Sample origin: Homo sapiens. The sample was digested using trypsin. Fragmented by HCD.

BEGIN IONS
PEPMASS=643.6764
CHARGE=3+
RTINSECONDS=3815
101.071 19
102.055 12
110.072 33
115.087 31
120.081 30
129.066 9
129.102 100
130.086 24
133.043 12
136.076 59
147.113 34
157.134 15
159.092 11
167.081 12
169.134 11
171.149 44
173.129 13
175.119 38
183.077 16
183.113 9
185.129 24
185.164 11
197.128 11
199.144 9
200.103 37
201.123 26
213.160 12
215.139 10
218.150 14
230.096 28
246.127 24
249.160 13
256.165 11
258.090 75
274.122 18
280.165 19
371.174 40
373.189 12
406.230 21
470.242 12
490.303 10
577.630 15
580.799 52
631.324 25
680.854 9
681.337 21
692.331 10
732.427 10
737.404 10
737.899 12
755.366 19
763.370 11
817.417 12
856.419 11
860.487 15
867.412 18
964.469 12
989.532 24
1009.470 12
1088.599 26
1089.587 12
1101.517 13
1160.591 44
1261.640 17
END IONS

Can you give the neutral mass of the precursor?
A neutral mass of 1928.007 Da follows from (m/z − 1.00728) × 3.

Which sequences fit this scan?
VVPC[+57.0215]LVTPVTGREN[+0.9840]STAK
How sure: 99%

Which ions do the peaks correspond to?
102.055 immonium E, 129.102 y1-H2O, 130.086 y1-NH3, 133.043 immonium C(cam), 147.113 y1, 171.149 a2, 199.144 b2, 201.123 y2-NH3, 218.150 y2, 371.174 PC[+57.0215]L internal, 373.189 C[+57.0215]LV internal, 406.230 y4, 470.242 VPC[+57.0215]L internal, 577.630 y16+++, 580.799 y11++, 631.324 y12++, 680.854 y13++, 737.404 y14++, 737.899 y14++ isotope, 817.417 y15++, 964.469 y9, 1160.591 y11, 1261.640 y12